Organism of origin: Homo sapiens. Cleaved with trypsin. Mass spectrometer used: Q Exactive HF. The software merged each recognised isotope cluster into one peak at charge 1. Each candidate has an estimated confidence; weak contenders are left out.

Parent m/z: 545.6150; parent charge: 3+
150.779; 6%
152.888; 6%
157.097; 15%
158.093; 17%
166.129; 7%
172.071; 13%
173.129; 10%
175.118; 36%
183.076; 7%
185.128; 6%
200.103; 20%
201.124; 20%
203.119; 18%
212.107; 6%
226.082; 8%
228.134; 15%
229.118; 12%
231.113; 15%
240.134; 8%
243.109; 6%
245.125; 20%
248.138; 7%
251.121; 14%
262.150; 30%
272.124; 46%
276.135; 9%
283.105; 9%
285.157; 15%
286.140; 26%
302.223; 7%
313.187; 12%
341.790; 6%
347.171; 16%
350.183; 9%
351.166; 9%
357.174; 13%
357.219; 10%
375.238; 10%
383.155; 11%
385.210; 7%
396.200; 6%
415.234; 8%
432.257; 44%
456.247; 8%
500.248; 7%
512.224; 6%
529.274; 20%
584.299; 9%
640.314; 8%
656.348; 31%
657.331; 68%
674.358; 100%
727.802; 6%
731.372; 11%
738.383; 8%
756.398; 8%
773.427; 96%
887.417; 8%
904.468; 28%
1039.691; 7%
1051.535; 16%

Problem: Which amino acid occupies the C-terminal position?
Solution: R, that is, arginine.

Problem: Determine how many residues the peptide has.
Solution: Residues: 15.

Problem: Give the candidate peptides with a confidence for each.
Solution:
* VGDLAQFMVQNGLSR (0.99)

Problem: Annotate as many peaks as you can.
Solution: 157.097 b2; 158.093 y1-NH3; 172.071 internal NG; 173.129 internal LS-CO; 175.118 y1; 185.128 internal LA; 200.103 internal AQ; 201.124 internal LS; 228.134 internal VQ; 229.118 internal DL; 243.109 internal QN; 245.125 y2-NH3; 248.138 internal QF-CO; 262.150 y2; 272.124 b3; 276.135 internal QF; 285.157 internal NGL; 286.140 internal GDL; 313.187 internal LAQ; 347.171 internal AQF; 357.174 internal GDLA; 375.238 y3; 385.210 b4; 415.234 y4-NH3; 432.257 y4; 456.247 b5; 529.274 y5-NH3; 584.299 b6; 656.348 y6-H2O; 657.331 y6-NH3; 674.358 y6; 731.372 b7; 756.398 y7-NH3; 773.427 y7; 904.468 y8; 1051.535 y9

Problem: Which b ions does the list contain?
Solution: b2, b3, b4, b5, b6 and b7.

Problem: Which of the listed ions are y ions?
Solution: y1, y2, y3, y4, y6, y7, y8 and y9.

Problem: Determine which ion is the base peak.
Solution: The ion y6 accounts for m/z 674.358: the last 6 residues (QNGLSR), charge 1+.